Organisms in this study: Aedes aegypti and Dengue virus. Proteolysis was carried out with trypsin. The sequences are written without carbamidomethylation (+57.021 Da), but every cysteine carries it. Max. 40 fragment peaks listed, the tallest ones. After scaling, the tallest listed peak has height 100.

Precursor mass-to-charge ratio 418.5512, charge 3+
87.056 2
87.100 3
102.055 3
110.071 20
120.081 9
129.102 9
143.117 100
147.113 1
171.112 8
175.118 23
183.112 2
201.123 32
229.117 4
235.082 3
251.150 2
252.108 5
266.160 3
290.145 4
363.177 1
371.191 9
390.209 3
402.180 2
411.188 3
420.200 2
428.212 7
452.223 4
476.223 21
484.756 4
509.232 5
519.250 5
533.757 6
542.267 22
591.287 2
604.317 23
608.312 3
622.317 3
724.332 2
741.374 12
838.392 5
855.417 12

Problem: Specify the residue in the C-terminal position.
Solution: Arginine (R).

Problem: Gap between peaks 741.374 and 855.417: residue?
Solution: Taking the difference yields 114.043, in agreement with asparagine (N), residue mass 114.043.

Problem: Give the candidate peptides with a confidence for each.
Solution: GIDINHKWDR (almost certain)

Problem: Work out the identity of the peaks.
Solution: 143.117 a2, 201.123 int ID-CO, 175.118 y1, 604.317 y4, 542.267 y8++, 476.223 y3, 110.071 immonium H, 741.374 y5, 855.417 y6, 371.191 y5++, 171.112 b2, 428.212 y6++, 533.757 y8-NH3++, 252.108 int NH, 838.392 y6-NH3, 229.117 int ID, 484.756 y7++, 290.145 y2, 266.160 int HK, 87.056 immonium N

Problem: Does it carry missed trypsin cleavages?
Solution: 1 found, after K7.